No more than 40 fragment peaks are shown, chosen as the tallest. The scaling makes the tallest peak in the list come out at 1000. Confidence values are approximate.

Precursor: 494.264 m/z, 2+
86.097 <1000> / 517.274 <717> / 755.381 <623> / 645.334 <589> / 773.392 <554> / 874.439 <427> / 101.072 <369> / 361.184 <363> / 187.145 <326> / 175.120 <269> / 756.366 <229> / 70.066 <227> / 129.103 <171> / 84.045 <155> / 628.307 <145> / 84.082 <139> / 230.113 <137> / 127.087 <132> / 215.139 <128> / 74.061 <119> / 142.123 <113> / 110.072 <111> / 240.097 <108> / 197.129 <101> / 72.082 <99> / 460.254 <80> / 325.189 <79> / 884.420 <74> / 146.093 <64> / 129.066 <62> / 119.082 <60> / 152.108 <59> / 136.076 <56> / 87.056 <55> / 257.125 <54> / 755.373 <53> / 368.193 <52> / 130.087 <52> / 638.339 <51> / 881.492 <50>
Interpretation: LTQQGVGER
Certainty: almost certain
Matched intensity: 80%
Cleavages seen: 7 of 8
Source protein: Lipopolysaccharide heptosyltransferase 3 (rfaQ, A0A7H8UAJ5)
Position in protein: 186-194
Labelled peaks:
86.097 <1000> <imm(L/I)> / 517.274 <717> <y5> / 755.381 <623> <y7-H2O> / 645.334 <589> <y6> / 773.392 <554> <y7> / 874.439 <427> <y8> / 101.072 <369> <imm(Q)> / 361.184 <363> <y3> / 187.145 <326> <a2> / 175.120 <269> <y1> / 756.366 <229> <y7-NH3> / 70.066 <227> <unknown> / 129.103 <171> <unknown> / 84.045 <155> <imm(E-H2O)> / 628.307 <145> <y6-NH3> / 84.082 <139> <unknown> / 230.113 <137> <int(TQ)> / 127.087 <132> <unknown> / 215.139 <128> <b2> / 74.061 <119> <imm(T)> / 142.123 <113> <unknown> / 110.072 <111> <unknown> / 240.097 <108> <unknown> / 197.129 <101> <b2-H2O> / 72.082 <99> <imm(V)> / 460.254 <80> <y4> / 325.189 <79> <b3-H2O> / 884.420 <74> <unknown> / 146.093 <64> <unknown> / 129.066 <62> <unknown> / 119.082 <60> <unknown> / 152.108 <59> <unknown> / 136.076 <56> <unknown> / 87.056 <55> <unknown> / 257.125 <54> <int(QQ)> / 755.373 <53> <unknown> / 368.193 <52> <unknown> / 130.087 <52> <unknown> / 638.339 <51> <unknown> / 881.492 <50> <unknown>

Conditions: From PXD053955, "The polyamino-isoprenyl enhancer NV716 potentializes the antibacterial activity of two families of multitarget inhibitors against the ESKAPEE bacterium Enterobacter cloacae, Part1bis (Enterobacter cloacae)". The sample was sourced from Enterobacter cloacae. Sample conditions: strain: ATCC 23355; material: cell lysate; extract: streptavidin enrichment of click-labelled proteins. The proteins underwent trypsin digestion. Spectra from Q Exactive Plus. Multiply charged fragments may be listed at their singly charged m/z, since the data were charge-deconvoluted.